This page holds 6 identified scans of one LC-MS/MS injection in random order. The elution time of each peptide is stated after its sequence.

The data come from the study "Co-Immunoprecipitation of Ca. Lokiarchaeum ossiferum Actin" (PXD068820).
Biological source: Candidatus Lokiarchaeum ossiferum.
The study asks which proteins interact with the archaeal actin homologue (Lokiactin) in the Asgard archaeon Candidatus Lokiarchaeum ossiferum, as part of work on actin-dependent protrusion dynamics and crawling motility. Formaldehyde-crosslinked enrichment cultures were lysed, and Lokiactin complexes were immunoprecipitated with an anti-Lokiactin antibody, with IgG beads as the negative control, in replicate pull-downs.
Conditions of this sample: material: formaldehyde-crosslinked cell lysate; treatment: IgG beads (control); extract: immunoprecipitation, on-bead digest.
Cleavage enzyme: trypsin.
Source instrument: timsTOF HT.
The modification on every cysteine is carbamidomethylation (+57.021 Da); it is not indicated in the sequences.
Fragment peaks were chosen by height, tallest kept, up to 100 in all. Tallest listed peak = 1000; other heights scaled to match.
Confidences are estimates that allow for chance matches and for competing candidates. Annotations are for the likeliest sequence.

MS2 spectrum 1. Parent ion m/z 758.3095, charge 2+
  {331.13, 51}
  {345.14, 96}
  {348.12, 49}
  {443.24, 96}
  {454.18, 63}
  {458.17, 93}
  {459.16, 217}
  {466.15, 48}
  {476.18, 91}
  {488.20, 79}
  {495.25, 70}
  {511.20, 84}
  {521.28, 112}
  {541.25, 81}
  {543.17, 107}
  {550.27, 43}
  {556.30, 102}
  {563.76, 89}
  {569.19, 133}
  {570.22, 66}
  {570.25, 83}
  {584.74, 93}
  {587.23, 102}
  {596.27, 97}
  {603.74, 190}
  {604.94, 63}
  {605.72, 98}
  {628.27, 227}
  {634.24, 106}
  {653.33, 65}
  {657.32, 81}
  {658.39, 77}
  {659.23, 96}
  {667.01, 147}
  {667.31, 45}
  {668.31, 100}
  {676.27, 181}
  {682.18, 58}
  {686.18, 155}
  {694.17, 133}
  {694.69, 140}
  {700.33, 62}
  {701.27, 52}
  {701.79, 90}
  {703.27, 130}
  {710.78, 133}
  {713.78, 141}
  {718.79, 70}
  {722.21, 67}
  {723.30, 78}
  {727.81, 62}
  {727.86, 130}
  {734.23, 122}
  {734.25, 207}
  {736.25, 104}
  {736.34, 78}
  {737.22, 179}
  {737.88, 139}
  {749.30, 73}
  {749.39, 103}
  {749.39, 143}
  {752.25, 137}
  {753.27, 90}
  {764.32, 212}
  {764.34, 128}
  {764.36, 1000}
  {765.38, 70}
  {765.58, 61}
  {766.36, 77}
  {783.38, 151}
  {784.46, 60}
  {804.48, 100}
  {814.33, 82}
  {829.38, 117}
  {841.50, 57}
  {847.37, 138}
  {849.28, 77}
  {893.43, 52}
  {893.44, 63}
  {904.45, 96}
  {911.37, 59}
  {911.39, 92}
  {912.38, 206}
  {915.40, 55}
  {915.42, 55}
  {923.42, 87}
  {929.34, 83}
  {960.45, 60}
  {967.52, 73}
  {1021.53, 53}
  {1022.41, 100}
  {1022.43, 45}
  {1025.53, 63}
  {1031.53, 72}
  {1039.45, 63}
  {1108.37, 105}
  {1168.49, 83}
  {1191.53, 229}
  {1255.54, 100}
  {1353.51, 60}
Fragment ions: y4 495.25; y6 667.31; y7 764.36; y8 911.39; y9 1039.45; y10 1168.49; y10 2+ 584.74; y11 1255.54; y11 2+ 628.27; b3 348.12; b6 752.25; b10 1108.37; y9-NH3 1022.43; y11-CH4SO 1191.53; y11-CH4SO 2+ 596.27; b4-H2O 459.16; b6-H2O 734.25; precursor-H2O 2+ 749.30; SEQ internal 345.14
Assignment: EMSEQM[+15.9949]PDGSNFK (99%)
Eluted at 23.9 min

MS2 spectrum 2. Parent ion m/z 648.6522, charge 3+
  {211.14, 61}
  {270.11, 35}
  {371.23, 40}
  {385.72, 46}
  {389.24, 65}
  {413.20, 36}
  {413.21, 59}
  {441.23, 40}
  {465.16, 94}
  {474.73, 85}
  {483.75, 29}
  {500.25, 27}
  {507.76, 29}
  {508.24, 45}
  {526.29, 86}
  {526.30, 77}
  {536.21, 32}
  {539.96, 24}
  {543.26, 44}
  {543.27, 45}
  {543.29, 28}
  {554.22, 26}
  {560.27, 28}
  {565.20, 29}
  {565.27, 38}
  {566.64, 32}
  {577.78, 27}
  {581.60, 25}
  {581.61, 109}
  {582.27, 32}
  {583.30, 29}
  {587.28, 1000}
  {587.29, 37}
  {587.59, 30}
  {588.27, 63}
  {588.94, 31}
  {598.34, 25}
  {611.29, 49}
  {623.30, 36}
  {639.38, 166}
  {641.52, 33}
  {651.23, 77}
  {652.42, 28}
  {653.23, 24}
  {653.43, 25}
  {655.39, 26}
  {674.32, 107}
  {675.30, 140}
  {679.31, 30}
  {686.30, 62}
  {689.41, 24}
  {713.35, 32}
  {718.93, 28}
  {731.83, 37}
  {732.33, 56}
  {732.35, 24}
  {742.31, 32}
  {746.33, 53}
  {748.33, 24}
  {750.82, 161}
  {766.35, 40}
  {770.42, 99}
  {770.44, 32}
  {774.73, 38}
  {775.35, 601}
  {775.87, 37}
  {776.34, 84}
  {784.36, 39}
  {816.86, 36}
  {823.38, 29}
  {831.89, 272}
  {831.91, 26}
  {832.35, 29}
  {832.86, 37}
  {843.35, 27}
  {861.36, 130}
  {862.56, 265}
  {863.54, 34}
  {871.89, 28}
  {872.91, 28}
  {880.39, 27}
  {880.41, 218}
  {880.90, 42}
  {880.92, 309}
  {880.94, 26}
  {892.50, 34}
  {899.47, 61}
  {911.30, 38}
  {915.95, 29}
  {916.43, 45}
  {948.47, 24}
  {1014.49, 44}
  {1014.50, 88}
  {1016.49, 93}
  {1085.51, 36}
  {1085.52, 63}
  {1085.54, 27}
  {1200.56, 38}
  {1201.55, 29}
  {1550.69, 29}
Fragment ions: y3 389.24; y4 526.30; y5 639.38; y6 770.42; y6 2+ 385.72; y7 899.47; y8 1014.49; y8 2+ 507.76; y9 1085.54; y9 2+ 543.27; y10 1200.56; y11 2+ 674.32; y12 2+ 731.83; y13 2+ 775.35; y14 2+ 831.89; y15 2+ 880.41; y15 3+ 587.28; y16 2+ 915.95; y3-H2O 371.23; y7-H2O 2+ 441.23; y13-H2O 2+ 766.35; y14-NH3 2+ 823.38; y15-NH3 2+ 871.89; PISD internal 413.21; PISDFD internal 675.30; y12 2+ isotope 732.33; y15 2+ isotope 880.92
Assignment: IAPISDFDADEMLHEIK (99%)
Eluted at 54.4 min

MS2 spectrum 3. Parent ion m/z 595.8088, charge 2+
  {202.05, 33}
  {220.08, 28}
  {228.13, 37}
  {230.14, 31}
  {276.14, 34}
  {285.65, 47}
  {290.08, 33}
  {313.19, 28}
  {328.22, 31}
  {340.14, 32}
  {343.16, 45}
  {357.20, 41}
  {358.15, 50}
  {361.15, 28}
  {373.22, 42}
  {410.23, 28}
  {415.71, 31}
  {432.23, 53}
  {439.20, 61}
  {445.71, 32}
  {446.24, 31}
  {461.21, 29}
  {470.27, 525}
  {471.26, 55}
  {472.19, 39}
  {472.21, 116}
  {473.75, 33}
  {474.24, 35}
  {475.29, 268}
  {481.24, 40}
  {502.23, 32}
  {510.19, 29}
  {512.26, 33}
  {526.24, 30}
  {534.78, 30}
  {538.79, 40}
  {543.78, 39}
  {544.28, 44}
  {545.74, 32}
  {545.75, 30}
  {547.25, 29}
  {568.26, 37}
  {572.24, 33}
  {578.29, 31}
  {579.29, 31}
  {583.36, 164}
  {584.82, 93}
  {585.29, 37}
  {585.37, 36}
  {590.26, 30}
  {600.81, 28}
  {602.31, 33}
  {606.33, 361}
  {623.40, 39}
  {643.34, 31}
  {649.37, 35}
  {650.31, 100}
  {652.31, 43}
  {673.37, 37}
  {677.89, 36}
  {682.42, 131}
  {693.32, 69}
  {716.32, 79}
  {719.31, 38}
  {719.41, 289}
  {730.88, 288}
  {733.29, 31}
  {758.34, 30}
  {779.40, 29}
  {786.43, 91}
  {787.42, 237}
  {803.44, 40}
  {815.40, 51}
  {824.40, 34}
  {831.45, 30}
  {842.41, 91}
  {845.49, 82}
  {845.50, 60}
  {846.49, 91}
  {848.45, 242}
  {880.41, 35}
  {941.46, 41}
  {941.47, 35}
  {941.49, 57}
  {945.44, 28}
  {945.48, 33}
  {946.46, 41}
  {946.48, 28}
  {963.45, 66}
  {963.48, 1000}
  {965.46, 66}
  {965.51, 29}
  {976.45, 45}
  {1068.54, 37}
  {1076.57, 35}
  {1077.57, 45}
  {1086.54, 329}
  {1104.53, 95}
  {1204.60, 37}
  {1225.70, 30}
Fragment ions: y4 475.29; y5 606.33; y6 719.41; y7 848.45; y8 963.48; y9 1076.57; y9 2+ 538.79; b2 228.13; b3 343.16; b4 472.21; b5 585.29; b6 716.32; b8 945.44; y8-H2O 945.48; y8-NH3 946.46; b5-NH3 568.26; MTQ internal 361.15; y9 isotope 1077.57
Assignment: NIDEIMTQVK (99%)
Eluted at 39.9 min

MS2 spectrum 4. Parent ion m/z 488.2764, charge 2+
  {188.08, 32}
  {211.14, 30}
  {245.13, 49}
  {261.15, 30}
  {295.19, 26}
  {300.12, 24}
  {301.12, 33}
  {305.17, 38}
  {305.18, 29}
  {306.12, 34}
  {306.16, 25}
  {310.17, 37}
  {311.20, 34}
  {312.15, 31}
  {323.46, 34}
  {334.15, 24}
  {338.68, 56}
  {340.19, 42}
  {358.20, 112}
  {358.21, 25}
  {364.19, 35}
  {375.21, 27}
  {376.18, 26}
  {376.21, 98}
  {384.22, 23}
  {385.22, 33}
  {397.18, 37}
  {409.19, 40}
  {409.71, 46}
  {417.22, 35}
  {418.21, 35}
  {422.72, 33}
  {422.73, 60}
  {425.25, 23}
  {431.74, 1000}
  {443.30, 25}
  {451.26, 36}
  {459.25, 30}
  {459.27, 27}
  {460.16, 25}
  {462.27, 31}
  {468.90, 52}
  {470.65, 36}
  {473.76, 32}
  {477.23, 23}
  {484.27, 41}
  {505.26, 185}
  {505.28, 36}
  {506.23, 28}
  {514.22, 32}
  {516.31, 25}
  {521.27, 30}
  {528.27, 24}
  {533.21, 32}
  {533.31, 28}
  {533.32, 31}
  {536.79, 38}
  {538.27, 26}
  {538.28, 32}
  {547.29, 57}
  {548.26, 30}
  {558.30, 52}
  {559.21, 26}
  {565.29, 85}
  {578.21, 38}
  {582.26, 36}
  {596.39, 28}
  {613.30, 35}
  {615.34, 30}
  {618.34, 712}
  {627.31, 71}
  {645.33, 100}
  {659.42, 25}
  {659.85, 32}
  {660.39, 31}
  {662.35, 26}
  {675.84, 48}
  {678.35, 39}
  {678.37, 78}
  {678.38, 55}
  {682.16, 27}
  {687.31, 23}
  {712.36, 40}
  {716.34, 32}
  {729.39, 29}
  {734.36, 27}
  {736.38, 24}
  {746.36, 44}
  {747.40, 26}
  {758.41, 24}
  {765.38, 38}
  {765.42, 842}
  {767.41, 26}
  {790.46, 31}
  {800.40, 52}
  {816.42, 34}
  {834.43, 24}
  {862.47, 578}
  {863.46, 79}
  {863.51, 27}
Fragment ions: y3 305.18; y4 376.21; y5 505.26; y6 618.34; y7 765.42; y8 862.47; y8 2+ 431.74; b2 211.14; b3 358.21; b7 758.41; y7-H2O 747.40; y8-H2O 2+ 422.73; PFLEA internal 558.30; PFLEAS internal 645.33
Assignment: LPFLEASAK (99%)
Eluted at 41.7 min

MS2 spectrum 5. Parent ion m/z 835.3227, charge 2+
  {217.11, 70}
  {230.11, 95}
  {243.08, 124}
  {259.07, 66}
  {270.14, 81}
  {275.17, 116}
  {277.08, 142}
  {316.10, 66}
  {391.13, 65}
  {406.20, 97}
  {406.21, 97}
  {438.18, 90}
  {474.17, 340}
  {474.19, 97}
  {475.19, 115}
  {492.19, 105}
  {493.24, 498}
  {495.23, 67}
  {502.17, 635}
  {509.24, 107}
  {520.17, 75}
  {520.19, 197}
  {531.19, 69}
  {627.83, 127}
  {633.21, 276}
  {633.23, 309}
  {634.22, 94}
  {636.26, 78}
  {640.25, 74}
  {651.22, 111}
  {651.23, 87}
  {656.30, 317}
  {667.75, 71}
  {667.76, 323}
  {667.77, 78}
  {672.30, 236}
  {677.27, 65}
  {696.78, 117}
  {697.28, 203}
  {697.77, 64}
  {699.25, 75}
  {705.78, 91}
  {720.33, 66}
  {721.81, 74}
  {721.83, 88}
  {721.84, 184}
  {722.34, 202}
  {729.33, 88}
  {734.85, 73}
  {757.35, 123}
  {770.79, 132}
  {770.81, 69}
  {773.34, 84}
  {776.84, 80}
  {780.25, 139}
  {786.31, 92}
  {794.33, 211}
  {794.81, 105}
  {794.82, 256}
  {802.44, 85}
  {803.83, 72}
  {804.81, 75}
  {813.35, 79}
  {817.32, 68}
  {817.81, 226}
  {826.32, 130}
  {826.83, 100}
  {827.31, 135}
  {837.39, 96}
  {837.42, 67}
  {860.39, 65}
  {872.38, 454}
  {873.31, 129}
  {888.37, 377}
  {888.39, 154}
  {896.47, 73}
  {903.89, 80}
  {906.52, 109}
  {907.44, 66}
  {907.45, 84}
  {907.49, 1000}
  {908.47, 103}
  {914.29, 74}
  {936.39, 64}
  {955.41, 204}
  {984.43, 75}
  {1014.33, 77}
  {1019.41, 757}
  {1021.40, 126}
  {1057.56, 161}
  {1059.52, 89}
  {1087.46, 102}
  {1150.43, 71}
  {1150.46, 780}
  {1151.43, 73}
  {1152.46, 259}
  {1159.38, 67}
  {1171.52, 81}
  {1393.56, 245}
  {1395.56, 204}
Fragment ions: y2 275.17; y3 406.21; y4 493.24; y5 656.30; y6 757.35; y7 872.38; y8 1019.41; y9 1150.46; y11 1393.56; y11 2+ 697.28; y12 2+ 770.81; b4 520.19; b5 651.22; b8 1014.33; y8-CH4SO 955.41; b3-H2O 316.10; b4-H2O 502.17; b5-H2O 633.21; b6-H2O 780.25; b9-H2O 1159.38; a4 492.19; precursor-H2O 2+ 826.32
Assignment: EM[+15.9949]GWMM[+15.9949]DTYSMQK (98%)
Eluted at 38.4 min

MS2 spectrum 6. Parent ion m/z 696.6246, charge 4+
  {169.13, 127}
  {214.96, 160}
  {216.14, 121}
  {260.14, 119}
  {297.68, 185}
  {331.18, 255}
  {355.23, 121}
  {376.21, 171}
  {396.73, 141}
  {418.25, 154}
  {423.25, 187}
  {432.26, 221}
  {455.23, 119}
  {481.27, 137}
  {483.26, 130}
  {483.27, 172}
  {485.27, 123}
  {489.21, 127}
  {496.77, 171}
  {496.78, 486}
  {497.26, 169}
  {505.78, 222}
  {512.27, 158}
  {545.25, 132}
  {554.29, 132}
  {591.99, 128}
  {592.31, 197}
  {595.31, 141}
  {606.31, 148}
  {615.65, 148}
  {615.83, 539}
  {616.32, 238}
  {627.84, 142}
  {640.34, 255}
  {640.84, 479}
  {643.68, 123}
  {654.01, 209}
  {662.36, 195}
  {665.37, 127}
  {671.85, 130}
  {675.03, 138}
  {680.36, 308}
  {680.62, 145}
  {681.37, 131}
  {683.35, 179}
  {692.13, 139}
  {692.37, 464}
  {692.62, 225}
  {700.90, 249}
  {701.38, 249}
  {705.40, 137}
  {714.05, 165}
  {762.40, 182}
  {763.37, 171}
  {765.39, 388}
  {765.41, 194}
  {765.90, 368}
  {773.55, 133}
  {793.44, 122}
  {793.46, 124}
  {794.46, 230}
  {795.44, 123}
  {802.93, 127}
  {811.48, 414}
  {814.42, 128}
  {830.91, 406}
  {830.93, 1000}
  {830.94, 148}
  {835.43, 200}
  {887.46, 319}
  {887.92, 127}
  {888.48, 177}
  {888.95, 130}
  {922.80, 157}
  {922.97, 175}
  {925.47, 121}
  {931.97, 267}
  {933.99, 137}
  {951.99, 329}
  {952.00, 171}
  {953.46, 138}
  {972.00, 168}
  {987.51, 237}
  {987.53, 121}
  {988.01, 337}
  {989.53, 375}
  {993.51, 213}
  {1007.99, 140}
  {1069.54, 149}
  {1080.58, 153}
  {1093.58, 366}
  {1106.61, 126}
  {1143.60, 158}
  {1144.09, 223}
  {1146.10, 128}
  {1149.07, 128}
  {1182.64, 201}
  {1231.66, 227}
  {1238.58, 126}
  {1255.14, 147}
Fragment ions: y3 423.25; y10 1093.58; y11 2+ 615.83; y12 2+ 665.37; y14 2+ 765.41; y15 2+ 830.93; y15 3+ 554.29; y16 2+ 887.46; y17 2+ 951.99; y18 2+ 987.51; y21 3+ 762.40; b9 2+ 505.78; b11 2+ 627.84; b12 2+ 692.37; b18 2+ 988.01; b4-H2O 481.27; b6-NH3 680.36; b7-NH3 793.44; b7-H2O 2+ 396.73; b8-H2O 2+ 432.26; b9-NH3 993.51; b9-H2O 2+ 496.78; b9-NH3 2+ 497.26; b10-NH3 1106.61; b12-H2O 2+ 683.35; b17-NH3 2+ 922.97; precursor-H2O 4+ 692.13; PTIAE internal 512.27
Assignment: QLEKPTIAEIMEAVHGNLISGEYIK (99%)
Eluted at 62.7 min